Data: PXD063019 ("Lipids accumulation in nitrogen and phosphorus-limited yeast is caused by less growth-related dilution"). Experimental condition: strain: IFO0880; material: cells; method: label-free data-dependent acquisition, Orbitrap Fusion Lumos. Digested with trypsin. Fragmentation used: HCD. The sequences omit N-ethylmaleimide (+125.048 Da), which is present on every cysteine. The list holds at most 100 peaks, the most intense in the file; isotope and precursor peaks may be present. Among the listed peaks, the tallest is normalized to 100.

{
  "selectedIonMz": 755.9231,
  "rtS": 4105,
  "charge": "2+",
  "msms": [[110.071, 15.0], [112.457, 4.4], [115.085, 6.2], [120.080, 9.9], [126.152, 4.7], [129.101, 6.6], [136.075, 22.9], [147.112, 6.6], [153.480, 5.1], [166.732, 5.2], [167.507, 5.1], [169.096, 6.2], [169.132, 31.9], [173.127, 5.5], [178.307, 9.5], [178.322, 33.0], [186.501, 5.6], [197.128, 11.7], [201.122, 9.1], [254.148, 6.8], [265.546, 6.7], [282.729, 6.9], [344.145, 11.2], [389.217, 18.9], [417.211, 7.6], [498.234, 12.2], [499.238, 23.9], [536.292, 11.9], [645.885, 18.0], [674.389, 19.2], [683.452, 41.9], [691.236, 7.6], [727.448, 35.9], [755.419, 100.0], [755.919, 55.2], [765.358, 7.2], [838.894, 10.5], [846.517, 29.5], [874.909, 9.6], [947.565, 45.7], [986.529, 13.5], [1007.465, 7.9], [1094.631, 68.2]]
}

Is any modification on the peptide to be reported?
No reportable modification.

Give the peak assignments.
147.112: y1 +K
683.452: y6
846.517: y7 +Y
947.565: y8 +T
1094.631: y9 +F
645.885: y11++ +PV
674.389: y12++ +G
417.211: b4
129.101: y1-H2O
389.217: a4
755.919: precursor++
169.132: PV-CO internal
197.128: PV internal
254.148: GPV internal
120.080: F immonium
136.075: Y immonium

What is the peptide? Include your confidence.
YGPVFTYPLLGRK (99%)

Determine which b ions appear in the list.
b4.

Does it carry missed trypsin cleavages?
Uncut after R12; total 1.